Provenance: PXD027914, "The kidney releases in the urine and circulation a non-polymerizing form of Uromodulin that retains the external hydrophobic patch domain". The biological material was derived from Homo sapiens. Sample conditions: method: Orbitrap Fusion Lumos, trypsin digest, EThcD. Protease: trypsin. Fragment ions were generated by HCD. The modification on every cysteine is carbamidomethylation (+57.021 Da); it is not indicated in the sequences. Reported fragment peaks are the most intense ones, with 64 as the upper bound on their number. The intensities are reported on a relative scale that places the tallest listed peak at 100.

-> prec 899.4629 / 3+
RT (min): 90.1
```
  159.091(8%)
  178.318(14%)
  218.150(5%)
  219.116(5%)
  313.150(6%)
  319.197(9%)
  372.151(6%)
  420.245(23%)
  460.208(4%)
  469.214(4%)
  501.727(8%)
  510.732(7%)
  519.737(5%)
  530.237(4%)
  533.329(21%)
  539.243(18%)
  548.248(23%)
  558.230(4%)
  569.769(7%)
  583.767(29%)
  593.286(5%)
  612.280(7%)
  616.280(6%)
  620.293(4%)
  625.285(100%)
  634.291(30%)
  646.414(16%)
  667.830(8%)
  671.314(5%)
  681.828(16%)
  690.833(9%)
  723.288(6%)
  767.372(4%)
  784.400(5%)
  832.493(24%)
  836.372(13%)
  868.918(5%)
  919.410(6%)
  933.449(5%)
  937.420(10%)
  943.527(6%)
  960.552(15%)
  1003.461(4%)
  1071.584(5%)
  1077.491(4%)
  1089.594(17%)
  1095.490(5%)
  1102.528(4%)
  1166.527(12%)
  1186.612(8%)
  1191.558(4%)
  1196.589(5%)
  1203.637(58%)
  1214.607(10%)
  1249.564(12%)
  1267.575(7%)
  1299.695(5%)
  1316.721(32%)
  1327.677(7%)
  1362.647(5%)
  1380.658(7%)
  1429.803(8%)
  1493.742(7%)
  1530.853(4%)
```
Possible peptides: {"MVSH[+15.9949]HN[+0.9840]LTTGATLINEQWLLTTAK": 0.35, "MVSHH[+15.9949]N[+0.9840]LTTGATLINEQWLLTTAK": 0.35, "M[+15.9949]VSHHN[+0.9840]LTTGATLINEQWLLTTAK": 0.30}
The site of the modification is ambiguous.
Precursor neutral mass: 2695.367 Da
Ions assigned (best match): {"159.091": "immonium W", "218.150": "y2", "319.197": "y3", "372.151": "int. NEQ", "420.245": "y4", "460.208": "b8-H2O^2+", "469.214": "b8^2+", "510.732": "b9-H2O^2+", "519.737": "b9^2+", "533.329": "y5", "539.243": "b10-H2O^2+", "548.248": "b10^2+", "558.230": "int. NEQW", "583.767": "b11^2+", "625.285": "b12-H2O^2+", "634.291": "b12^2+", "646.414": "y6", "681.828": "b13-H2O^2+", "690.833": "b13^2+", "723.288": "b6", "832.493": "y7", "836.372": "b7", "868.918": "b16^2+", "919.410": "b8-H2O", "937.420": "b8", "943.527": "y8-NH3", "960.552": "y8", "1071.584": "y9-H2O", "1089.594": "y9", "1095.490": "b10", "1166.527": "b11", "1186.612": "y10-NH3", "1203.637": "y10", "1249.564": "b12-H2O", "1267.575": "b12", "1299.695": "y11-NH3", "1316.721": "y11", "1362.647": "b13-H2O", "1380.658": "b13", "1429.803": "y12", "1493.742": "b14", "1530.853": "y13"}